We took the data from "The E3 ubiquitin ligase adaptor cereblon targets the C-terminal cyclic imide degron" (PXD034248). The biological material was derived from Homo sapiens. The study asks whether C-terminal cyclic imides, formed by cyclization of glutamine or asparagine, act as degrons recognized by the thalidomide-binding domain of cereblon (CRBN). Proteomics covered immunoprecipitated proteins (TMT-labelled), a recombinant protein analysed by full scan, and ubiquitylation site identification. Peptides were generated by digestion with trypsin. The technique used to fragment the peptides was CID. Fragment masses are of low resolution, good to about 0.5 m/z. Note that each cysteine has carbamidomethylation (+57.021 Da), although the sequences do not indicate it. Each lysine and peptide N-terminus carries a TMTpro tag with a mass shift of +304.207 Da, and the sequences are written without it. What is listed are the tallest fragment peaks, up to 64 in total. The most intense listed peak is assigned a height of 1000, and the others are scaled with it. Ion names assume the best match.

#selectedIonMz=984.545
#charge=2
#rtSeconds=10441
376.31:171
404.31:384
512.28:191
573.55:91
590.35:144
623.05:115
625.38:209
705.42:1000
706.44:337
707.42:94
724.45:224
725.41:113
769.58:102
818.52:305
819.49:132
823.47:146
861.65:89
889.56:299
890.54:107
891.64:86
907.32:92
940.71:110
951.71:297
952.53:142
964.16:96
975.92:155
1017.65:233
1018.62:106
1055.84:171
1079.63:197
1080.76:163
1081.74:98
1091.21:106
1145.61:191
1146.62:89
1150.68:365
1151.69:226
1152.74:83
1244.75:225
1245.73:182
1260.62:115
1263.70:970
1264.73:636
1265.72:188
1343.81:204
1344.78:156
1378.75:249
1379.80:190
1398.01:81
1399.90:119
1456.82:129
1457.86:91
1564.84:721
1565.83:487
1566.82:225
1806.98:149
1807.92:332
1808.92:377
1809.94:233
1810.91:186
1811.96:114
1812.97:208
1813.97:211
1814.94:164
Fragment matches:
| m/z | ion |
|---|---|
| 512.28 | y4 |
| 625.38 | y5 |
| 724.45 | y6 |
| 823.47 | y7 |
| 951.71 | y8 |
| 1079.63 | y9 |
| 1150.68 | y10 |
| 1263.70 | y11 |
| 1378.75 | y12 |
| 1564.84 | y13 |
| 404.31 | b1 |
| 590.35 | b2 |
| 705.42 | b3 |
| 818.52 | b4 |
| 889.56 | b5 |
| 1017.65 | b6 |
| 1145.61 | b7 |
| 1244.75 | b8 |
| 1343.81 | b9 |
| 1456.82 | b10 |
| 376.31 | a1 |
| 861.65 | a5 |
| 975.92 | prec-H2O^2+ |
| 706.44 | b3 iso1 |
| 725.41 | y6 iso1 |
| 819.49 | b4 iso1 |
| 890.54 | b5 iso1 |
| 952.53 | y8 iso1 |
| 1018.62 | b6 iso1 |
| 1080.76 | y9 iso1 |
| 1146.62 | b7 iso1 |
| 1151.69 | y10 iso1 |
| 1264.73 | y11 iso1 |
| 1344.78 | b9 iso1 |
| 1379.80 | y12 iso1 |
| 1457.86 | b10 iso1 |
| 1565.83 | y13 iso1 |
What it could be:
- VWDLAQQVVLSSYR, firm, 99%
Chemical formula: C84[13C]7H143N21[15N]2O25; Monoisotopic mass: 1967.0801 Da; Matched intensity: 71%; Bonds covered: 10 of 13; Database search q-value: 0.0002; Source protein: Methylosome protein WDR77 (WDR77, Q9BQA1); Residues: 151-164; Taxon: Homo sapiens; Order not shown by the fragments: S11-R14